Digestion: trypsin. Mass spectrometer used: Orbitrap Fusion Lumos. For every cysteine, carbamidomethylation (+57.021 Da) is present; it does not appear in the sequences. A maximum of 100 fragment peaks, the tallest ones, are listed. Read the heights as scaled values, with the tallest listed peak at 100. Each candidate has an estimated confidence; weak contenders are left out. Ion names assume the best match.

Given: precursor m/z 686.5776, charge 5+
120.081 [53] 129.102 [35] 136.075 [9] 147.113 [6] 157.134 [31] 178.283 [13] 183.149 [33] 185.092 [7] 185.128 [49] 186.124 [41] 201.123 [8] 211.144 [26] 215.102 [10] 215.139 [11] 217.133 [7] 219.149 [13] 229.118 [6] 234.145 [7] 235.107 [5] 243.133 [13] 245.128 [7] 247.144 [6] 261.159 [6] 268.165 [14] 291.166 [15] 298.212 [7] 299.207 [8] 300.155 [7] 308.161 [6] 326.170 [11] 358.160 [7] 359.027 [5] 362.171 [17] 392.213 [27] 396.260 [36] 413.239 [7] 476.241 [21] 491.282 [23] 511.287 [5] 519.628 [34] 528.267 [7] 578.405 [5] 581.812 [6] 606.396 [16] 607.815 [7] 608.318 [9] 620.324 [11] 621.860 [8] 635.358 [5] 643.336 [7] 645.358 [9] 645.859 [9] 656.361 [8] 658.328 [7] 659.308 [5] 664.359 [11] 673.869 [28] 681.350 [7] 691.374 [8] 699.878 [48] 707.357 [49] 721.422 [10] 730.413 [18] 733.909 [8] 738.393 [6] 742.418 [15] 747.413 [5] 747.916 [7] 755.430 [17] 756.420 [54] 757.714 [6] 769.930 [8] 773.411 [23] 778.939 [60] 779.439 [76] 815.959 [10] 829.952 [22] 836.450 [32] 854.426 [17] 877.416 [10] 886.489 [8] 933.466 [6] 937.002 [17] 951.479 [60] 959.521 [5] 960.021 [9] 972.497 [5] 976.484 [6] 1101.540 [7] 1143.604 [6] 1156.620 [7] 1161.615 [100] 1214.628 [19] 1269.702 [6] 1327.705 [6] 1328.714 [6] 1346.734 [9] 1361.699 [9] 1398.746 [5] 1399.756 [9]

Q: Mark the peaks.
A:
* 147.11 = y1+
* 234.15 = y2+
* 291.17 = y3+
* 392.21 = y4+
* 491.28 = y5+
* 620.32 = y6+
* 707.36 = y7+
* 854.43 = y8+
* 951.48 = y9+
* 476.24 = y9++
* 1161.62 = y11+
* 645.36 = y12++
* 1346.73 = y13+
* 673.87 = y13++
* 730.41 = y14++
* 778.94 = y15++
* 519.63 = y15+++
* 836.45 = y16++
* 959.52 = y18++
* 185.13 = b2+
* 298.21 = b3+
* 413.24 = b4+
* 528.27 = b5+
* 656.36 = b6+
* 755.43 = b7+
* 1156.62 = b11+
* 1269.70 = b12+
* 635.36 = b12++
* 1398.75 = b13+
* 699.88 = b13++
* 756.42 = b14++
* 829.95 = b15++
* 937.00 = b17++
* 129.10 = y1-H2O+
* 933.47 = y9-H2O+
* 1143.60 = y11-H2O+
* 1328.71 = y13-H2O+
* 769.93 = y15-H2O++
* 747.41 = b14-H2O++
* 157.13 = a2+
* 183.15 = PL-CO internal
* 186.12 = GK internal
* 201.12 = VT internal
* 211.14 = PL internal
* 215.10 = VD internal
* 215.14 = LE-CO internal
* 217.13 = PF-CO internal
* 219.15 = FV-CO internal
* 229.12 = ID internal
* 235.11 = FS internal
* 243.13 = LE internal
* 245.13 = PF internal
* 247.14 = FV internal
* 261.16 = IF internal
* 268.17 = PLG internal
* 299.21 = LGK internal
* 300.16 = AID internal
* 326.17 = DPL internal
* 358.16 = DLE internal
* 362.17 = FVD internal
* 396.26 = PLGK internal
* 606.40 = PLGKPL internal
* 120.08 = imm. F
* 645.86 = y12++ M+1
* 747.92 = b14-H2O++ M+1
* 779.44 = y15++ M+1
* 960.02 = y18++ M+1

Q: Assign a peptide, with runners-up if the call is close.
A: {"IAIDDKVSKADLEIFVDPLGKPLPFSEVTGSK": "firm, 99%"}